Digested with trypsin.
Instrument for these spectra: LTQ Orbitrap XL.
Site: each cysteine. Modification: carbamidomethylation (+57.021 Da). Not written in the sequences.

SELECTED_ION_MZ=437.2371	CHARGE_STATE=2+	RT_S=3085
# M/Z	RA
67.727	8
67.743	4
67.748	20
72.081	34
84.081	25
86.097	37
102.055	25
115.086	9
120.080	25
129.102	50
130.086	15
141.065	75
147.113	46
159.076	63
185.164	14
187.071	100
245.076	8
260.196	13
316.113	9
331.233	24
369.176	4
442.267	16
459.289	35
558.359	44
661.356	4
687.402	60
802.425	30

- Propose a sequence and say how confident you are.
  1. ADEVQALK 99%

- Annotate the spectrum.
  147.113 y1, 260.196 y2, 331.233 y3, 459.289 y4, 558.359 y5, 687.402 y6, 802.425 y7, 187.071 b2, 316.113 b3, 129.102 y1-H2O, 130.086 y1-NH3, 442.267 y4-NH3, 159.076 a2, 245.076 int. DE, 72.081 immonium V, 84.081 immonium K-NH3, 86.097 immonium L/I, 102.055 immonium E

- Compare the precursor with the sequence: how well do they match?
  From the calculated m/z, 437.2374, an error of -0.8 ppm follows.

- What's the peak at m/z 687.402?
  m/z 687.402, ion y6, the last 6 residues (EVQALK), charge 1+.